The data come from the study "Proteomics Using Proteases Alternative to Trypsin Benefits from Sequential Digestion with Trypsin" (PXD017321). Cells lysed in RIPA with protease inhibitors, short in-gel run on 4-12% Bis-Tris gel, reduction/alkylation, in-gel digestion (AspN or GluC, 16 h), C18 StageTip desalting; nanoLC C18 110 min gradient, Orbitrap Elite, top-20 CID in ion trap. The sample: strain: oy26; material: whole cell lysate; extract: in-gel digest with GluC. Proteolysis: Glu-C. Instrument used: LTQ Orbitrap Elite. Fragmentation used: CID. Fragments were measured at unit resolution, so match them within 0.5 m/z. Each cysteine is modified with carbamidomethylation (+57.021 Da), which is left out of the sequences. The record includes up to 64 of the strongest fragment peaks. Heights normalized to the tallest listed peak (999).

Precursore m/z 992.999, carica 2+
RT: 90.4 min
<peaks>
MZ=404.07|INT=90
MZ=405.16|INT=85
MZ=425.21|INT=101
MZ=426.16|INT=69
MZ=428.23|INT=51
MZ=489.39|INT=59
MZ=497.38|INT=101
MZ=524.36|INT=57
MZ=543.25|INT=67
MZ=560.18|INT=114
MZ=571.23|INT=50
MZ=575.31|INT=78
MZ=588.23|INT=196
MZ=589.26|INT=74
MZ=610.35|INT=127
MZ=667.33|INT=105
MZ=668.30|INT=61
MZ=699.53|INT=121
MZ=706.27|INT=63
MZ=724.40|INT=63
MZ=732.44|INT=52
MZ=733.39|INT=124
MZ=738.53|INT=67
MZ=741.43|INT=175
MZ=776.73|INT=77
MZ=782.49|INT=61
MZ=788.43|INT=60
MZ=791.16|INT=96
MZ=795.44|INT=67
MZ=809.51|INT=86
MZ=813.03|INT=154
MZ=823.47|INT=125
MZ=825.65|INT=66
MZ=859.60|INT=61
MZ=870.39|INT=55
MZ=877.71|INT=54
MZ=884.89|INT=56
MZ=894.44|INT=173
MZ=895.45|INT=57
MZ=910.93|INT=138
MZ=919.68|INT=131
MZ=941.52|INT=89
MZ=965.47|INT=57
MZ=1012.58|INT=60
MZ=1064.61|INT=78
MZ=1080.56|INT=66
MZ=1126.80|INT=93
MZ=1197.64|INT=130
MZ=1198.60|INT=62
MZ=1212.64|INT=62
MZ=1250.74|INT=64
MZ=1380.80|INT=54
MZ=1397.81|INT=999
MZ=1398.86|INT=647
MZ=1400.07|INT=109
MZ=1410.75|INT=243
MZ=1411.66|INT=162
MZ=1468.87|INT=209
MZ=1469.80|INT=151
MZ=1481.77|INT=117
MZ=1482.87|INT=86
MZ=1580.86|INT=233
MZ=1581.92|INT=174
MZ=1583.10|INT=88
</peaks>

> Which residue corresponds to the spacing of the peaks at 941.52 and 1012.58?
Subtraction gives 71.06, which matches the residue mass of alanine (A) (71.04).

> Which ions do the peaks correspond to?
404.07 b_3 | 489.39 a_4 | 575.31 y_6 | 588.23 b_5 | 589.26 b_5 M+1 | 667.33 b_6-H2O | 699.53 y_16²⁺ | 724.40 b_7-H2O | 741.43 b_16²⁺ | 788.43 y_9 | 859.60 y_10 | 870.39 b_8 | 919.68 b_20²⁺ | 941.52 b_9 | 1012.58 b_10 | 1197.64 b_12 | 1198.60 b_12 M+1 | 1380.80 y_16-NH3 | 1397.81 y_16 | 1398.86 y_16 M+1 | 1410.75 b_15 | 1411.66 b_15 M+1 | 1468.87 y_17 | 1469.80 y_17 M+1 | 1481.77 b_16 | 1482.87 b_16 M+1 | 1580.86 b_17 | 1581.92 y_18 | 1583.10 y_18 M+1

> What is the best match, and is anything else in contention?
- GCWLAPGKAANAGGVAVSGLE (0.99)

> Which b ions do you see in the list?
b3, b5, b8, b9, b10, b12, b15, b16, b17 and b20.

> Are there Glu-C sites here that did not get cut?
None were missed.

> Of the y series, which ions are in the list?
y6, y9, y10, y16, y17 and y18.